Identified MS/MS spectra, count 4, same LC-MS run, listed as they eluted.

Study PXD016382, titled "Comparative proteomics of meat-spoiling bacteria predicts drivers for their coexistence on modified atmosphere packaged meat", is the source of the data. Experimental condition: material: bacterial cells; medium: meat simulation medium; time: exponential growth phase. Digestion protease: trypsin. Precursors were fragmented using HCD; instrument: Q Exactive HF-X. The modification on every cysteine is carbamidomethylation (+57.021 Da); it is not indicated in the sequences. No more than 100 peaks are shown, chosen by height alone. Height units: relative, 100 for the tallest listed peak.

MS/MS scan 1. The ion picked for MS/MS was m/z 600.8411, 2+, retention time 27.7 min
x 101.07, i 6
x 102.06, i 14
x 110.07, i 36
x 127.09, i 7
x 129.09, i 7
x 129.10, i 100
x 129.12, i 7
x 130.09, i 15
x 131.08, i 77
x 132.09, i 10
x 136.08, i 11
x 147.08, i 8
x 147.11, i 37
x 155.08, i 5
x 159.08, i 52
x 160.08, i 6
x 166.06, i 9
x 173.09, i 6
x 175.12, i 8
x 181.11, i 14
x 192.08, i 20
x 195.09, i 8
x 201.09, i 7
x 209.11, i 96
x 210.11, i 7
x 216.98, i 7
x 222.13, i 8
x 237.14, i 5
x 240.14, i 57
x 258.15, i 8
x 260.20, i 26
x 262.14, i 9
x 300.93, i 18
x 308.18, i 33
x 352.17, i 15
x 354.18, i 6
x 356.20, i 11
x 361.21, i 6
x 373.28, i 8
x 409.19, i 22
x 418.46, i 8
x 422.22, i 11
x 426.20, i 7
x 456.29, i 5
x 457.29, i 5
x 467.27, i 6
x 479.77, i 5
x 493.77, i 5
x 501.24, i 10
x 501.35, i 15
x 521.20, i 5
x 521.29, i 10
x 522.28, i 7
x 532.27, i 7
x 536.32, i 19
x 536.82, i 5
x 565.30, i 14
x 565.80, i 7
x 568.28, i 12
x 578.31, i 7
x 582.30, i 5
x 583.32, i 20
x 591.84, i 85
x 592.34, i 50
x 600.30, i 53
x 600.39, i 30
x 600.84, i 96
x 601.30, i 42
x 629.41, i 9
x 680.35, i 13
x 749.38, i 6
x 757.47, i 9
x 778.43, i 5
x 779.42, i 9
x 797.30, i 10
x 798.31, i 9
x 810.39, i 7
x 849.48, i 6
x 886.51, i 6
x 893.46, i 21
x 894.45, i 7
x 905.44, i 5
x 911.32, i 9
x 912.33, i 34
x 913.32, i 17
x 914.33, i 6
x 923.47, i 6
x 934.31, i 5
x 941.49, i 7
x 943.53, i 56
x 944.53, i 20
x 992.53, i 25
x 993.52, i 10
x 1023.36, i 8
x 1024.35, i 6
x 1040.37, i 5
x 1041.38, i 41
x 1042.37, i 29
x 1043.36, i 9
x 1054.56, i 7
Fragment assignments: 147.11: y1 +K, 260.20: y2 +L, 373.28: y3 +L, 501.35: y5 +GA, 629.41: y6 +Q, 757.47: y7 +Q, 886.51: y8 +E, 943.53: y9 +G, 536.32: y10²⁺ +K, 258.15: b2 +EK, 941.49: b9, 1054.56: b10 +L, 129.10: y1-H2O, 130.09: y1-NH3, 240.14: b2-H2O, 426.20: b4-H2O, 810.39: b8-H2O, 923.47: b9-H2O, 102.06: a1, 591.84: prec-H2O²⁺, 600.84: prec²⁺, 101.07: immonium Q, 536.82: y10²⁺ isotope, 592.34: prec-H2O²⁺ isotope, 944.53: y9 isotope
Proposed sequence: EKGEQQGALLK - very strong

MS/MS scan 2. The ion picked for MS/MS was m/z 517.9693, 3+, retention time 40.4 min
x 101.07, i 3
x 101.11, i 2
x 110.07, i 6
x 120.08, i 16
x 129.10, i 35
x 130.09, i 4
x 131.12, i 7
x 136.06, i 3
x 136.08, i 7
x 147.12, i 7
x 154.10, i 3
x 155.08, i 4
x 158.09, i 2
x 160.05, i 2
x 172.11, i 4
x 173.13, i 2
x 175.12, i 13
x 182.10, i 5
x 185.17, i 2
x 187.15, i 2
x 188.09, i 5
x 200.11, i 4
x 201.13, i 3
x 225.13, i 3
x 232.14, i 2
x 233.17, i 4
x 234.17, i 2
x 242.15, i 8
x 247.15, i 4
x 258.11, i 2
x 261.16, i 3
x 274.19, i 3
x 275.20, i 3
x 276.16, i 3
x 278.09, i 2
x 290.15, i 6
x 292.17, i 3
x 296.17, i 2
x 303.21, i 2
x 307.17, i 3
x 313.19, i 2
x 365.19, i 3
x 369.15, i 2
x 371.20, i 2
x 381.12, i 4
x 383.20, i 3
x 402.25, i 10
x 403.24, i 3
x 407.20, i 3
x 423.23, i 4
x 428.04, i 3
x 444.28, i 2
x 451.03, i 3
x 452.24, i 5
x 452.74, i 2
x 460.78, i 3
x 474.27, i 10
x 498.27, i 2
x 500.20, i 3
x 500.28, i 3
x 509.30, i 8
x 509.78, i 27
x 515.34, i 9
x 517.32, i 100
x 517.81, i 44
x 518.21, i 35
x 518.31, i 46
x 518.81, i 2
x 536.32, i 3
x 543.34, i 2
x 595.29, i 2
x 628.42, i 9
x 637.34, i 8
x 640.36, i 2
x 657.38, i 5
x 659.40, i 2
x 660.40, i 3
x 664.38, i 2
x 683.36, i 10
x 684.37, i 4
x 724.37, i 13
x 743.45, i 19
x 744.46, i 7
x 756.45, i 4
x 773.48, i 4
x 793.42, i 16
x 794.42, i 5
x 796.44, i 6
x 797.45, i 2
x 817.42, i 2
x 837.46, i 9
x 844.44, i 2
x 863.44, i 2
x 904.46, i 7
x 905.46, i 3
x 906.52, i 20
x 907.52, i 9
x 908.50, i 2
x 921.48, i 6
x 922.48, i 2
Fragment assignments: 147.12: y1 +K, 498.27: y4 +HVD, 683.36: y6 +GQ, 796.44: y7 +L, 444.28: b4, 543.34: b5 +V, 657.38: b6 +N, 756.45: b7 +V, 129.10: y1-H2O, 130.09: y1-NH3, 640.36: b6-NH3, 101.11: a1, 101.07: immonium Q, 110.07: immonium H, 684.37: y6 isotope, 797.45: y7 isotope
Proposed sequence: KAIMVNVLGQHVDK - strong
Protein match: N5-carboxyaminoimidazole ribonucleotide synthase (purK, A0A1D2K8D7)
Residues: 309-322
Species: Brochothrix thermosphacta
Another precursor seems to contribute: IQEQLFEK [z=2] - 242.15: b2, 276.16: y2, 371.20: b3, 423.23: y3, 536.32: y4, 664.38: y5, 793.42: y6, 921.48: y7

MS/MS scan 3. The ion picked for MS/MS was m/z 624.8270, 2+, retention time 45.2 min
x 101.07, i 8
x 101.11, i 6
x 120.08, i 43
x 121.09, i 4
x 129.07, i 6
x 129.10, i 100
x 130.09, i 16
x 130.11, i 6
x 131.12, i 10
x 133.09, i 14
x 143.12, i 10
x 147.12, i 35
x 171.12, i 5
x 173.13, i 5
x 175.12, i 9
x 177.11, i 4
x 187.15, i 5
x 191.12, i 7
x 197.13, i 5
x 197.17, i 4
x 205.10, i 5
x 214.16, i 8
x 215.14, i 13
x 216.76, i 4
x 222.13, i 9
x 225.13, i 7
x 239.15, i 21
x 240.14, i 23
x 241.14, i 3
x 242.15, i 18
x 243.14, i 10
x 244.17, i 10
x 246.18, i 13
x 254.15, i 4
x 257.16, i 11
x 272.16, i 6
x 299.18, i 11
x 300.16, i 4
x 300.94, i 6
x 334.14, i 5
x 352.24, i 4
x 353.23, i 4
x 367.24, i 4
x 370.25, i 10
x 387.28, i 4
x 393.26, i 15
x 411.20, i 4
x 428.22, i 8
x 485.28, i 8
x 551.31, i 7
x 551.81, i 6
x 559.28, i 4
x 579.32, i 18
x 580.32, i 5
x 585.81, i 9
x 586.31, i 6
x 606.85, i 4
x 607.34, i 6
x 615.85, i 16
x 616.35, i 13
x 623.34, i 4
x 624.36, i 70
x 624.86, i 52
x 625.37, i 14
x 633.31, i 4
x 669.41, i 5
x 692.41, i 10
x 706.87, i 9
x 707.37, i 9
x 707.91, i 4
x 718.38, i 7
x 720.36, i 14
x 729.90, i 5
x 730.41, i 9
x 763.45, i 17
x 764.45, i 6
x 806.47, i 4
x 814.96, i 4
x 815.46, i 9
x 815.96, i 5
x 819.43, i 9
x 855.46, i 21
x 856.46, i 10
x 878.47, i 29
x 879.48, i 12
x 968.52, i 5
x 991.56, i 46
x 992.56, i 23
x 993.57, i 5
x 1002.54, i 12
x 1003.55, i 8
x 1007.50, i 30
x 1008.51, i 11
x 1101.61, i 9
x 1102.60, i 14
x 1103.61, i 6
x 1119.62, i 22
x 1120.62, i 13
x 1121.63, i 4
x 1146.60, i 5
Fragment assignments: 175.12: y1 +R, 720.36: y6, 819.43: y7 +V, 1007.50: y9 +GM, 242.15: b2 +LQ, 299.18: b3 +G, 559.28: y10-H2O²⁺, 225.13: b2-NH3, 214.16: a2, 101.07: immonium Q, 1008.51: y9 isotope
Proposed sequence: LQGMVSELTDR - strong
Protein match: Glycosyltransferase (CNY62_06940, A0A291BY00)
Residues: 17-27
Species: Brochothrix thermosphacta

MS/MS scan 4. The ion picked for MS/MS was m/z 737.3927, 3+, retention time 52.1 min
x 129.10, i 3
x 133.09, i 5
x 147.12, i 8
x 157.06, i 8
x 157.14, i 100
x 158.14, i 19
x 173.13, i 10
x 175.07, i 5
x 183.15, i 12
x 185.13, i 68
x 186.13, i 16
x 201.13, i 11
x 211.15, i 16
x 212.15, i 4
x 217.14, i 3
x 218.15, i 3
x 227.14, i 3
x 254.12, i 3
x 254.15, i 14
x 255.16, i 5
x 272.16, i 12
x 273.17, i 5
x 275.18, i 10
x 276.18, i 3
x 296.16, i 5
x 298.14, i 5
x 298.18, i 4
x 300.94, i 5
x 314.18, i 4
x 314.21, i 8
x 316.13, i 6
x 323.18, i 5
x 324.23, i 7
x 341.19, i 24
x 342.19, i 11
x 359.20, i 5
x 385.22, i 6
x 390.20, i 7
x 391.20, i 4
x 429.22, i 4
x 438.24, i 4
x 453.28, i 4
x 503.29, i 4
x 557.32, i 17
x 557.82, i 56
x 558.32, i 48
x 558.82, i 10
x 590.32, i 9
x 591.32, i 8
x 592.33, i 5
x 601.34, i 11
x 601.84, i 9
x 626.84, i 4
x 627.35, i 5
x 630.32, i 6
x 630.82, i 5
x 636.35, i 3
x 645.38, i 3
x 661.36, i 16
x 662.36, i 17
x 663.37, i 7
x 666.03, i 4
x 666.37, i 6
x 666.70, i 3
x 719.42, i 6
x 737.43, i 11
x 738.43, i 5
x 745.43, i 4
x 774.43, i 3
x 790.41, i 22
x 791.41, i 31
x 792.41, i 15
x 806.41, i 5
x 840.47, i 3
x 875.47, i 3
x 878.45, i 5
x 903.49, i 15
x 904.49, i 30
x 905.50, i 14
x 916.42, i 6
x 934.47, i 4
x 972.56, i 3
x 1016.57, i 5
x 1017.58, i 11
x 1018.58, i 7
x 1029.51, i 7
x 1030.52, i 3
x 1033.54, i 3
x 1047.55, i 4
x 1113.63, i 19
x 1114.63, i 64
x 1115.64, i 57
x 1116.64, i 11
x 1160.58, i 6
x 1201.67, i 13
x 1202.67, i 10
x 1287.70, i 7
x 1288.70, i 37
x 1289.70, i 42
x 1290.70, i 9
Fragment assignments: 147.12: y1 +K, 385.22: y3 +HT, 645.38: y5 +LF, 774.43: y6 +E, 875.47: y7 +T, 438.24: y7²⁺, 1033.54: y9 +GT, 630.32: y11²⁺ +PE, 129.10: y1-H2O, 1047.55: y20-NH3²⁺, 630.82: y11²⁺ isotope
Proposed sequence: VDPPILTGSAPEGTTELFHTK - strong